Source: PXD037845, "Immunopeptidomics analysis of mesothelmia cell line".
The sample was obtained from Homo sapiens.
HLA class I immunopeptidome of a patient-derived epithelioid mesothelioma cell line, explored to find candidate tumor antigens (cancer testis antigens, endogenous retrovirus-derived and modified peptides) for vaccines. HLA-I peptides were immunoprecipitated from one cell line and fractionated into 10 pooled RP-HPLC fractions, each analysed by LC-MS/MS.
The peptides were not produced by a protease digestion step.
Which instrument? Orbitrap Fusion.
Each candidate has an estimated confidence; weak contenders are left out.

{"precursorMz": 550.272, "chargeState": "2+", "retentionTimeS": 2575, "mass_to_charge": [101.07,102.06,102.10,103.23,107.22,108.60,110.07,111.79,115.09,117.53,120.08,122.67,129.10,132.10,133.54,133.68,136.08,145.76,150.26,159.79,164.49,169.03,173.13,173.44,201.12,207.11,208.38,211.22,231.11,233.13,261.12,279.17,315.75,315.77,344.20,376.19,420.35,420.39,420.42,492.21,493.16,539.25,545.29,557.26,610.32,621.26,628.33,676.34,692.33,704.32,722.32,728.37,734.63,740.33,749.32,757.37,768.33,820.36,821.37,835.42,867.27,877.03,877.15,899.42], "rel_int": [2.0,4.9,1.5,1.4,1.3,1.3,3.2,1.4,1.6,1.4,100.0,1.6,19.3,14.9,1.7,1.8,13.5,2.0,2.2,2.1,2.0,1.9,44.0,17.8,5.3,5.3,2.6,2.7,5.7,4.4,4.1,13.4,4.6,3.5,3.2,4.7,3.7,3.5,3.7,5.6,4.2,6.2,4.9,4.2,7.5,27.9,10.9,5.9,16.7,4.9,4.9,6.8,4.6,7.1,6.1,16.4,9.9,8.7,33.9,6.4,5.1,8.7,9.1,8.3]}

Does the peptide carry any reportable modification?
Yes, it bears oxidation on M6.

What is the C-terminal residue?
Residue: leucine or isoleucine (L/I).

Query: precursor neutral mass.
Taking the proton mass 1.00728 off the m/z and then multiplying by 2 gives 1098.529 Da.

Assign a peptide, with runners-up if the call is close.
TVKDTM(ox)EFI, 99%

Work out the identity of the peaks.
mz,ion
132.10,y1
279.17,y2
899.42,y7
201.12,b2
545.29,b5
692.33,b6
821.37,b7
835.42,y7-CH4SO
628.33,b6-CH4SO
757.37,b7-CH4SO
173.13,a2
492.21,internal KDTM(ox)
493.16,internal DTM(ox)E
102.06,immonium E
120.08,immonium F

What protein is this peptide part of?
Centriolar coiled-coil protein of 110 kDa (CCP110, O43303), residues 826 to 834.

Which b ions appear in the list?
b2, b5, b6 and b7.